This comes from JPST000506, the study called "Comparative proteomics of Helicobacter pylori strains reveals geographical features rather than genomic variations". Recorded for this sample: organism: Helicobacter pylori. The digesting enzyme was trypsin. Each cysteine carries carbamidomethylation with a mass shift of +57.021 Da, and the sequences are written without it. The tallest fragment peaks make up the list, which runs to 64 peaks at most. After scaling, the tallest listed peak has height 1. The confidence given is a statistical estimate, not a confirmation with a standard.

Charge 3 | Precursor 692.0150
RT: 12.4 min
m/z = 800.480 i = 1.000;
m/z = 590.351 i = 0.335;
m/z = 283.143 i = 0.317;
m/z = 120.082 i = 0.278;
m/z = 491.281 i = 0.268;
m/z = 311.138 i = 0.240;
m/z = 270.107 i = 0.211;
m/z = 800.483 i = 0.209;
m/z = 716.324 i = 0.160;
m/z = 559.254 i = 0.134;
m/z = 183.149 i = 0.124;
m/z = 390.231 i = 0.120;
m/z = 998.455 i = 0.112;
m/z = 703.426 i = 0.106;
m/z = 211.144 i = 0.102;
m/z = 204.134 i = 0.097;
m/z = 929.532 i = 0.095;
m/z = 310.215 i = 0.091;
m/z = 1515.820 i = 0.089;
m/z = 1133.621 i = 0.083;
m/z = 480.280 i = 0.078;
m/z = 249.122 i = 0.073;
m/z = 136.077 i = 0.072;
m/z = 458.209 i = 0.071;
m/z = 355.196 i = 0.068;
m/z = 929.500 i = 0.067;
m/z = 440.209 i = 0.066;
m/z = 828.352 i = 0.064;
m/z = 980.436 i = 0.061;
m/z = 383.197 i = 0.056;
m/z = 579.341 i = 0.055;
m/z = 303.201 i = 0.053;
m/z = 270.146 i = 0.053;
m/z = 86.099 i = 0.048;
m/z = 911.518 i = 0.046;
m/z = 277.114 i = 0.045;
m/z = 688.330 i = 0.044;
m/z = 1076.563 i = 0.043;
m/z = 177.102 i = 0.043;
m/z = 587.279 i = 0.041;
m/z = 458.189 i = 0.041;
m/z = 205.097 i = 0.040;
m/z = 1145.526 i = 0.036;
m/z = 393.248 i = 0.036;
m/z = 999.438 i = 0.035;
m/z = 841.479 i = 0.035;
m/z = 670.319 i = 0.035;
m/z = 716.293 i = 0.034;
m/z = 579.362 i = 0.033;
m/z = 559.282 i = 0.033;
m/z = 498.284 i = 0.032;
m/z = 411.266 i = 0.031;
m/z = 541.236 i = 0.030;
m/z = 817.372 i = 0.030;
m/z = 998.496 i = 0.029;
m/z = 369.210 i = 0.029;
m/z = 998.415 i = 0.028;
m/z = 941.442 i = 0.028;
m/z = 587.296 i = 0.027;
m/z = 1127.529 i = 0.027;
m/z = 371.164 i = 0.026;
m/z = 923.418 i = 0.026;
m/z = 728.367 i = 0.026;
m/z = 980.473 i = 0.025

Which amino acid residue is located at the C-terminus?
Lysine (K)

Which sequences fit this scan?
  FYFTPGDLGFEPIVTSVGK: firm

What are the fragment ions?
y2 at 204.134 | y3 at 303.201 | y4 at 390.231 | y5 at 491.281 | y6 at 590.351 | y7 at 703.426 | y8 at 800.483 | y9 at 929.532 | y11 at 1133.621 | y15 at 1515.820 | b2 at 311.138 | b3 at 458.209 | b4 at 559.254 | b7 at 828.352 | b8 at 941.442 | b9 at 998.455 | b10 at 1145.526 | y9-18 at 911.518 | b4-18 at 541.236 | b8-18 at 923.418 | b9-18 at 980.436 | b10-18 at 1127.529 | a2 at 283.143 | int GF-28 at 177.102 | int PI-28 at 183.149 | int GF at 205.097 | int PI at 211.144 | int FT at 249.122 | int PGD at 270.107 | int PGDLGF at 587.279 | imm. F at 120.082 | imm. Y at 136.077